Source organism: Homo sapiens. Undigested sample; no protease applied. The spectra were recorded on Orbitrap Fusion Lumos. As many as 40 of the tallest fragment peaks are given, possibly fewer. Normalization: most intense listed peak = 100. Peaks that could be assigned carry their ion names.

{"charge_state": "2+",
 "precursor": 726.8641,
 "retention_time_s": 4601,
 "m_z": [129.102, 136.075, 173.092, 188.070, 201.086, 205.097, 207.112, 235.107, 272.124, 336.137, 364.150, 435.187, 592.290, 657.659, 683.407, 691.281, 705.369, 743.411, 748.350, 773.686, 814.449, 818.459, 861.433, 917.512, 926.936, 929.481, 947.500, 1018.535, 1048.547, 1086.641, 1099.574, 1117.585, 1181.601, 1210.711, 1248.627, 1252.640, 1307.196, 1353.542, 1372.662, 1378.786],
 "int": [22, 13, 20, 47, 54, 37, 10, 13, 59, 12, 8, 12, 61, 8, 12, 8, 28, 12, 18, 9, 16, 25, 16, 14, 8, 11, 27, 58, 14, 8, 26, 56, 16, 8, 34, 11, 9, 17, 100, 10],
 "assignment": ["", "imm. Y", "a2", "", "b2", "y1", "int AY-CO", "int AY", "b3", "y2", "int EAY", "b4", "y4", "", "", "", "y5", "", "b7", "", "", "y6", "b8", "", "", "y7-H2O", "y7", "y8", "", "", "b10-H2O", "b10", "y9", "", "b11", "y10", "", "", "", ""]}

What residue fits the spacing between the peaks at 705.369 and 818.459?
Gap 113.090: leucine or isoleucine (L/I), residue mass 113.084.

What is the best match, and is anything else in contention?
AEAYAELIKQMW (prob. 0.99)